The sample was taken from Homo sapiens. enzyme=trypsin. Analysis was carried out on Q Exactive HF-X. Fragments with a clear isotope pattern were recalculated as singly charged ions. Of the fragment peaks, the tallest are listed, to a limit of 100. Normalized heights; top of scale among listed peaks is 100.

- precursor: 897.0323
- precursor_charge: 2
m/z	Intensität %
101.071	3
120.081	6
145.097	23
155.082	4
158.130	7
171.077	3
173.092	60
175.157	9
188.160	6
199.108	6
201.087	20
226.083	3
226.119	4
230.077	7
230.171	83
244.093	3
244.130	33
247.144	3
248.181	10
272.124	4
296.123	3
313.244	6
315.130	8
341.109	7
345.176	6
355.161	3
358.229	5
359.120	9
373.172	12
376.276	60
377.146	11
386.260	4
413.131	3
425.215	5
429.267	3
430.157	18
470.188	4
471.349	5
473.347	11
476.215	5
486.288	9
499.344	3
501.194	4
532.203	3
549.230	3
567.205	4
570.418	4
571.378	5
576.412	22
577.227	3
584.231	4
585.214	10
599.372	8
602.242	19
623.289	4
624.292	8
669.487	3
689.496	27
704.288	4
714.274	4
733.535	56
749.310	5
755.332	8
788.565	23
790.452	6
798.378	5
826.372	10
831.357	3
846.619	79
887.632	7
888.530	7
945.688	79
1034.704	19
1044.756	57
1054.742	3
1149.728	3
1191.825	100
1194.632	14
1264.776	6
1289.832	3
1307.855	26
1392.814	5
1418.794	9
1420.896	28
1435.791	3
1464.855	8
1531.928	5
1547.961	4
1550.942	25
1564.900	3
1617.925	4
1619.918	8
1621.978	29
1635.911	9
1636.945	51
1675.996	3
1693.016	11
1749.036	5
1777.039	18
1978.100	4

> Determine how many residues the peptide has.
The peptide has 12 residues.

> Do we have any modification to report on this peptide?
The answer is yes: a TMT 6/10/11-plex tag on K11 and a TMT 6/10/11-plex tag on K12.

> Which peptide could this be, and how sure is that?
TAAENDFVVLK[+229.1629]K[+229.1629] - very strong

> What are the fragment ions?
120.081 is imm F, 145.097 is a2, 155.082 is b2-H2O, 173.092 is b2, 201.087 is int(AE), 226.083 is int(EN-H2O), 226.119 is b3-H2O, 230.077 is int(ND), 230.171 is intact tag, 244.093 is int(EN), 244.130 is b3, 247.144 is int(FV), 272.124 is int(AAE), 315.130 is int(AEN), 341.109 is int(END-H2O), 345.176 is a4, 355.161 is b4-H2O, 359.120 is int(END), 373.172 is b4, 376.276 is y1, 377.146 is int(NDF), 430.157 is int(AEND), 470.188 is b5-NH3, 471.349 is int(LK[+229.1629]), 476.215 is int(NDFV), 570.418 is int(VLK[+229.1629]), 584.231 is b6-H2O, 585.214 is b6-NH3, 602.242 is b6, 669.487 is int(VVLK[+229.1629]), 733.535 is y2, 749.310 is b7, 831.357 is b8-NH3, 846.619 is y3, 945.688 is y4, 1044.756 is y5, 1191.825 is y6, 1289.832 is y7-NH3, 1420.896 is y8, 1531.928 is y9-H2O

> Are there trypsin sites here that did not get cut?
1 missed, following K11.

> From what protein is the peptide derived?
Keratin, type II cytoskeletal 4 (KRT4, P19013), residues 235 to 246.

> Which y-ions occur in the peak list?
y1, y2, y3, y4, y5, y6 and y8.

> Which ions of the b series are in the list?
b2, b3, b4, b6 and b7.